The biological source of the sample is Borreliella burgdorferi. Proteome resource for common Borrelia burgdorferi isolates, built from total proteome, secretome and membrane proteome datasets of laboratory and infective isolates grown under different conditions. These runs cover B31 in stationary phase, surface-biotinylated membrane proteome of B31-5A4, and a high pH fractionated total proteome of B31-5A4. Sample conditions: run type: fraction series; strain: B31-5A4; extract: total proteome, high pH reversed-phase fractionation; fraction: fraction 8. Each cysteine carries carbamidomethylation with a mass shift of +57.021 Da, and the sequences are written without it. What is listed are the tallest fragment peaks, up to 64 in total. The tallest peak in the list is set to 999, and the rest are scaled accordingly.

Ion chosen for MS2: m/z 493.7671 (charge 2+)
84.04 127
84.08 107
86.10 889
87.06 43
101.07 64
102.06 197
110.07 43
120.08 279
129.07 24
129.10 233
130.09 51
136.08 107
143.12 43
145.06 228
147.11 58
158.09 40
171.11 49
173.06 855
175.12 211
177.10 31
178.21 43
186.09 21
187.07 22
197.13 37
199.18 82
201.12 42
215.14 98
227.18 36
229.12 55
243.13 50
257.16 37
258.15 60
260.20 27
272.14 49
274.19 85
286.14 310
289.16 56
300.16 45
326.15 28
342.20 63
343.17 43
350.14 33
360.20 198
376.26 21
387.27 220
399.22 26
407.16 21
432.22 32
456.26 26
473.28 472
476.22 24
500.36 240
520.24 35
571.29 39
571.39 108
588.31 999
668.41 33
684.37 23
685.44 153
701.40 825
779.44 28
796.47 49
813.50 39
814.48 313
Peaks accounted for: 84.04 immonium E-H2O, 86.10 immonium L/I, 87.06 immonium N, 102.06 immonium E, 158.09 y1-NH3, 175.12 y1, 186.09 int. NA, 201.12 int. LN[Deamidated]-CO, 215.14 int. EL-CO, 229.12 int. LN[Deamidated], 243.13 int. EL, 342.20 int. LN[Deamidated]I, 343.17 y3-NH3, 360.20 y3, 456.26 y4-NH3, 473.28 y4, 571.29 y5-NH3, 588.31 y5, 684.37 y6-NH3, 701.40 y6
Suggested sequence: RELN[Deamidated]INAR
ID confidence: fairly high
Modifications: deamidation on N4
Molecular formula: C40H71N15O14
Error: -11.0 ppm
Intensity explained: 50%